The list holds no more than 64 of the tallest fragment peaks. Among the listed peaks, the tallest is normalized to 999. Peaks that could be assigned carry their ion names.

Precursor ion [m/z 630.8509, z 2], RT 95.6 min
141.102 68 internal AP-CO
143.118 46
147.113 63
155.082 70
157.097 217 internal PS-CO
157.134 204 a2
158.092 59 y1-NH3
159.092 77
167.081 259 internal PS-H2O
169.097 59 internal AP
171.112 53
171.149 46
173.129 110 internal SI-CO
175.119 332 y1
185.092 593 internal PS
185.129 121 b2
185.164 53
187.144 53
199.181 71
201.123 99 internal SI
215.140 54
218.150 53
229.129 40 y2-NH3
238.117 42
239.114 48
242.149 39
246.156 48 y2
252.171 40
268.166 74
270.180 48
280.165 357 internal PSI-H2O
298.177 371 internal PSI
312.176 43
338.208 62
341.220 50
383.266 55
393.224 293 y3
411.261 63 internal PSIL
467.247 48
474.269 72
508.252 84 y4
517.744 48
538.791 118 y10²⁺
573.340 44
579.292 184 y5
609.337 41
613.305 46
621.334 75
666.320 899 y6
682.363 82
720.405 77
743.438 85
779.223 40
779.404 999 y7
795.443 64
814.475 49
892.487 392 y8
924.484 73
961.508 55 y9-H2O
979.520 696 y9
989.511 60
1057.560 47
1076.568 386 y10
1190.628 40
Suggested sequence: IAPSILSADFAR
Assignment confidence: 99%
Not ruled out: -
Mods: none; Formula: C57H93N15O17; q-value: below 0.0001; Observed mass: 1259.687 Da

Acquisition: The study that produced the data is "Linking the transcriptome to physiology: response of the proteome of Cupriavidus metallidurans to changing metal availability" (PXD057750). Material from Cupriavidus metallidurans CH34 was analysed. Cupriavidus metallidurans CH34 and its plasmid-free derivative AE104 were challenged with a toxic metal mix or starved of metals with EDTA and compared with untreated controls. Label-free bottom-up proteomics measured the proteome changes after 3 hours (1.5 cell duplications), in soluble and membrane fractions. The sample: medium: Tris-buffered mineral salt medium with sodium gluconate. The digesting enzyme was trypsin. Instrument used: Orbitrap Exploris 480. Fragmentation used: HCD.